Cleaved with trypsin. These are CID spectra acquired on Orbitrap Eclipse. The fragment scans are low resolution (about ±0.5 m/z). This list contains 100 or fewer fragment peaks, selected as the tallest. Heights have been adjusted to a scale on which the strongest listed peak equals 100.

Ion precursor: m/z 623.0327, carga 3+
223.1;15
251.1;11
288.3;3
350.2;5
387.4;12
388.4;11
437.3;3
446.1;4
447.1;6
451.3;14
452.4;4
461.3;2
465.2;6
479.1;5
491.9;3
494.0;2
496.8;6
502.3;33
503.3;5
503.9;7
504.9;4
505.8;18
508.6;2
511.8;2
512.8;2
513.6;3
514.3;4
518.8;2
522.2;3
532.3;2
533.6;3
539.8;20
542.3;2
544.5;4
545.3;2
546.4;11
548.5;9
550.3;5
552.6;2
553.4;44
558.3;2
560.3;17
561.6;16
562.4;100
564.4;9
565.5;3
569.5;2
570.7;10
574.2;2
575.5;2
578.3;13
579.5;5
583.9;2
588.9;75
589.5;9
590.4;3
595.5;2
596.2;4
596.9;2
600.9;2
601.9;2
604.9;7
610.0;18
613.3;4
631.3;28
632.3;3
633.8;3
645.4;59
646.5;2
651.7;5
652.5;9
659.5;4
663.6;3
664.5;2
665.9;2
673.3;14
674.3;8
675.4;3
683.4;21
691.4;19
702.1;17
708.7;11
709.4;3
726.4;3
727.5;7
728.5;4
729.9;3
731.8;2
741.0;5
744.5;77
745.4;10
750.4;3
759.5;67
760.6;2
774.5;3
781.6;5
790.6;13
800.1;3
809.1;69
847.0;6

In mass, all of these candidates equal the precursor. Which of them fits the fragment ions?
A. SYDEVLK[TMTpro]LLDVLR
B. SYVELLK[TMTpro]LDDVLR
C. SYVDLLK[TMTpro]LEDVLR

C fits best.

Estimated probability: 99%
Assigned peaks: 288.3: y2 +LR | 387.4: y3 +V | 502.3: y4 +D | 631.3: y5 +E | 744.5: y6 +L | 588.9: y7^2 +K[TMTpro] | 645.4: y8^2 +L | 702.1: y9^2 +L | 759.5: y10^2 +D | 809.1: y11^2 +V | 539.8: y11^3 | 251.1: b2 +SY | 350.2: b3 +V | 465.2: b4 +D | 578.3: b5 +L | 691.4: b6 +L | 562.4: b7^2 +K[TMTpro] | 683.4: b9^2 +LE | 790.6: b11^2 +DV | 613.3: y5-H2O | 560.3: b5-H2O | 673.3: b6-H2O | 553.4: b7-H2O^2 | 610.0: b8-H2O^2 | 223.1: a2 | 503.3: y4+i | 579.5: b5+i | 632.3: y5+i | 674.3: b6-H2O+i | 745.4: y6+i